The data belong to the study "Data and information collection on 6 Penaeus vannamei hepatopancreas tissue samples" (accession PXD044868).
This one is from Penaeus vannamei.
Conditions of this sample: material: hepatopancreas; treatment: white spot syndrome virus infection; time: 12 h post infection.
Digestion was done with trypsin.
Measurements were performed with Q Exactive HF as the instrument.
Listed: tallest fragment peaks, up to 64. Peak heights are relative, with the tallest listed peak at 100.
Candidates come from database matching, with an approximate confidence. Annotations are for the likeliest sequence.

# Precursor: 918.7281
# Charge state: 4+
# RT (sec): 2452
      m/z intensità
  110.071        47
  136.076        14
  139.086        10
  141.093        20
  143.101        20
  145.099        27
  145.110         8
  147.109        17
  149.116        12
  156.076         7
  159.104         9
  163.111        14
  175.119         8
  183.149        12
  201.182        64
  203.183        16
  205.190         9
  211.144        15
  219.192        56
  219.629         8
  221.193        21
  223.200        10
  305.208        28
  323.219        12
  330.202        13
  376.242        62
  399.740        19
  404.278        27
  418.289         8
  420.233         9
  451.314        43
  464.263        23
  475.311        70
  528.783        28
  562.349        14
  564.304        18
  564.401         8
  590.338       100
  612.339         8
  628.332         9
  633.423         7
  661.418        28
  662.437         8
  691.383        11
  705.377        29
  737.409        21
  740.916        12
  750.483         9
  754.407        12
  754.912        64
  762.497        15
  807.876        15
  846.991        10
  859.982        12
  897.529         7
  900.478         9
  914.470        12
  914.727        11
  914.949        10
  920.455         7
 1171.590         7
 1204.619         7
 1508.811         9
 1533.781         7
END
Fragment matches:
y1 +K(itraq8) 451.314
y2 +I 564.401
y5 +FGE 897.529
y9 2+ 846.991
b1 +(itraq8)-V 404.278
b3 +TG 562.349
b4 +V 661.418
b5 2+ +H 399.740
b6 2+ +E 464.263
b7 2+ +E 528.783
b8 2+ +A 564.304
b9 2+ +Q 628.332
b12 2+ +EDD 807.876
a4 633.423
prec-NH3 4+ 914.470
Imm-H 110.071
prec-NH3 4+ iso1 914.727
Peptide call: (itraq8)-VTGVHEEAQEDDIHDK(itraq8)FSEFGEIK(itraq8) [99%]
Theoretical neutral mass: 3670.8883 Da; Intensity explained: 26%; Bond coverage: 13 of 23; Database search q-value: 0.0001; Protein match: RNA-binding protein 8A (C7M84_012981, A0A423SXF6); Neutral mass: 3670.883 Da; Specificity: one end was not made by the enzyme; Residues whose order the peaks leave open: T2-G3, E10-D12, I13-D15, K16-E19, F20-E22